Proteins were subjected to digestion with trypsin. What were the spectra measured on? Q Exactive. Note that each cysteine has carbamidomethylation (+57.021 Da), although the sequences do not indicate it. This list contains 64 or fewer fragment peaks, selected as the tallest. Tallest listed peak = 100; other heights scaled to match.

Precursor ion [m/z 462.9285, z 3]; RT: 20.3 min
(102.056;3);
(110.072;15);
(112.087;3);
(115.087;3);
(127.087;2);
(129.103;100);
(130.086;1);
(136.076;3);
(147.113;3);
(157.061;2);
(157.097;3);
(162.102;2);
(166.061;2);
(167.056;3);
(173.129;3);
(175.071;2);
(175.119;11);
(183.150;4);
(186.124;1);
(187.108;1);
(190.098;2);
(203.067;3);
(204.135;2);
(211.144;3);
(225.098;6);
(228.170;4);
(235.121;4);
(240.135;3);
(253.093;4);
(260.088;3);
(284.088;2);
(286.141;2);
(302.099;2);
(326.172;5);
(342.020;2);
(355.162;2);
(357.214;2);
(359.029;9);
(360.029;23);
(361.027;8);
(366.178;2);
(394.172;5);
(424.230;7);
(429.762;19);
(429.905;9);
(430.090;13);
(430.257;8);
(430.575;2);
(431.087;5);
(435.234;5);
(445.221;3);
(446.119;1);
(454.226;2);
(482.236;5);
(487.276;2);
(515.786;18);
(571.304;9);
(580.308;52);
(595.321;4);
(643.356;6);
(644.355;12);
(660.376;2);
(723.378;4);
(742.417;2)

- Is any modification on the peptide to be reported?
  The answer is no.

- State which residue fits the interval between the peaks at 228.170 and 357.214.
  The peaks are 129.044 apart, matching glutamate (E) with residue mass 129.043.

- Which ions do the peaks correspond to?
  y1 175.119
y5 660.376
y7 2+ 429.762
y8 2+ 487.276
y9 2+ 515.786
y10 2+ 580.308
y11 2+ 644.355
y11 3+ 429.905
b2 228.170
b3 357.214
y5-NH3 643.356
y6-NH3 742.417
y10-H2O 2+ 571.304
b2-NH3 211.144
EGD-H2O internal 284.088
EGD internal 302.099
E immonium 102.056
R-NH3 immonium 112.087

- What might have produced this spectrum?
  VKEGDVVSIRER, probability 99%